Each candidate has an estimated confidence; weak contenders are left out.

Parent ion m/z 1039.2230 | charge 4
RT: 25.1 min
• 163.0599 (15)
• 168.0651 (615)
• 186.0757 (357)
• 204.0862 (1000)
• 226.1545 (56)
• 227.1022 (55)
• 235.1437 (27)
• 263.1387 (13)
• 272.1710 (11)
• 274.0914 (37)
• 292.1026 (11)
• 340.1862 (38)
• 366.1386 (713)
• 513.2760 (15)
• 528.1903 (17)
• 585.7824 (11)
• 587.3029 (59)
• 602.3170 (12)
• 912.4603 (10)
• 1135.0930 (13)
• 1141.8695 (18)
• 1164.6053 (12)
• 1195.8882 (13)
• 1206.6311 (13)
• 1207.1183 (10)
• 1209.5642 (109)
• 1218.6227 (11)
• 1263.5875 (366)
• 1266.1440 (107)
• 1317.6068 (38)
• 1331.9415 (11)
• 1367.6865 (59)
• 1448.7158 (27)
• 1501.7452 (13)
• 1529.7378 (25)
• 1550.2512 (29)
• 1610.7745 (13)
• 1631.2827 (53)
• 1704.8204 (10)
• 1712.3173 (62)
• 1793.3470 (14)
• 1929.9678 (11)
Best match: VYPELPKPSISSNNSKPVEDK plus an N-glycan near 1826 Da; its composition is open - high
Peak labels: 168.07 [HexNAc-2H2O oxonium] | 186.08 [HexNAc-H2O oxonium] | 204.09 [HexNAc oxonium] | 226.15 [int. PK] | 227.10 [int. PE] | 235.14 [a2] | 263.14 [b2] | 340.19 [int. PEL] | 366.14 [HexHexNAc oxonium] | 528.19 [Hex2HexNAc oxonium] | 587.30 [y5] | 602.32 [b5] | 1164.61 [Y0++] | 1266.14 [Y1++] | 1367.69 [Y2++] | 1448.72 [Y3++] | 1501.75 [y14] | 1529.74 [Y4++] | 1610.77 [Y5++]

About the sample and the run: The proteins had been digested by trypsin. Which fragmentation method? HCD.